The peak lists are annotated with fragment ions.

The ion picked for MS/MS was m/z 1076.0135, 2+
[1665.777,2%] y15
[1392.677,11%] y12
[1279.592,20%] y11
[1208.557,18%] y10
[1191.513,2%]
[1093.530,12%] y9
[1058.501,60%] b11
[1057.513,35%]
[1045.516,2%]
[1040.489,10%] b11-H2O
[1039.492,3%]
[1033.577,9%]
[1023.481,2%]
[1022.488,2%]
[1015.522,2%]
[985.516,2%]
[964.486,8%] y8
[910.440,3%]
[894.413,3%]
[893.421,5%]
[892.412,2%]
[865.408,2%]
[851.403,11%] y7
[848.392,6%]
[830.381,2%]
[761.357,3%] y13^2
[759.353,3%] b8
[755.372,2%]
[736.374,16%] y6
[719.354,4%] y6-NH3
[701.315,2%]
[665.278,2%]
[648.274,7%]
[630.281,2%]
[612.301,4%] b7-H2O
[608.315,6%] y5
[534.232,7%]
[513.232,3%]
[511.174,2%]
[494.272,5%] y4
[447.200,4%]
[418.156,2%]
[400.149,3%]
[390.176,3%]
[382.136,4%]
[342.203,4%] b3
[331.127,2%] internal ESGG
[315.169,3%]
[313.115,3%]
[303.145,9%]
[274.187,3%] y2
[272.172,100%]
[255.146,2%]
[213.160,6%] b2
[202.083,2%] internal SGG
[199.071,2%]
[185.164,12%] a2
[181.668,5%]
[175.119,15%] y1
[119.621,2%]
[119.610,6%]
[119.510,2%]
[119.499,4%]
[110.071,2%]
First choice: IVESGGSELADELDQNGYVR, 99%
Formula: C90H143N25O36
Share of listed intensity explained: 47%
Cleavages seen: 15 of 19
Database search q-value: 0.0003
Source protein: Probable conserved ATP-binding protein ABC transporter (Rv1463, O53154)
Observed mass: 2150.012 Da

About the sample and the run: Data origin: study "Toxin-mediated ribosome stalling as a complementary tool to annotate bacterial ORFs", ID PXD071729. The sample derives from Mycobacterium tuberculosis H37Rv. Proteolysis was carried out with trypsin. Instrument | Orbitrap Eclipse.